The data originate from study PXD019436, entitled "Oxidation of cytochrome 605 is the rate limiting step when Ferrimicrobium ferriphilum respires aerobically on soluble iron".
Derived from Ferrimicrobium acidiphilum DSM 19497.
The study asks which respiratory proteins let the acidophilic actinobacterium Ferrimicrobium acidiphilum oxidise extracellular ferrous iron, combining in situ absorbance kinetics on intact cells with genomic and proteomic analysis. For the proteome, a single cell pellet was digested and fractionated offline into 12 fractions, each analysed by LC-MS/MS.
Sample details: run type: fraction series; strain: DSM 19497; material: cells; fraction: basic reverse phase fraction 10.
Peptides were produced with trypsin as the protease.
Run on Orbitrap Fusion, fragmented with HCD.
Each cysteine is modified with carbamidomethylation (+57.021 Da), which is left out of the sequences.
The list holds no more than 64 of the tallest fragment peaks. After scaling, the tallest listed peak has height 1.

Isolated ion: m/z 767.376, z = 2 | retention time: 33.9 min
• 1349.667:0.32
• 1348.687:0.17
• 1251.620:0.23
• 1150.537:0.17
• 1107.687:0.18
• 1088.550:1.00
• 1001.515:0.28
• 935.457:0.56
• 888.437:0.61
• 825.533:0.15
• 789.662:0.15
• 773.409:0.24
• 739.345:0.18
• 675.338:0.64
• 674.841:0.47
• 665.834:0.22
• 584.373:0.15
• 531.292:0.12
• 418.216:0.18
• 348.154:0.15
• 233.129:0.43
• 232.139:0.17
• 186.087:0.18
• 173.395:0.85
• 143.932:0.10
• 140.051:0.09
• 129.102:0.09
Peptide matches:
#1 ANPYSIDQNLWGR, secure, 99%
Molecular formula: C68H100N20O21; Calculated monoisotopic mass: 1532.7372 Da; Cleavages seen: 8 of 12; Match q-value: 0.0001; Protein: Argininosuccinate synthase (argG, A0A0D8FSV4); Organism: Ferrimicrobium acidiphilum; Residues the ladder does not order: A1-N2, Q8-L10, G12-R13
What each peak is:
  186.087 b2
  232.139 y2
  348.154 internal PYS
  418.216 y3
  665.834 y11-H2O²⁺
  674.841 y11²⁺
  675.338 y11²⁺+i
  773.409 y6
  888.437 y7
  1001.515 y8
  1088.550 y9
  1251.620 y10
  1348.687 y11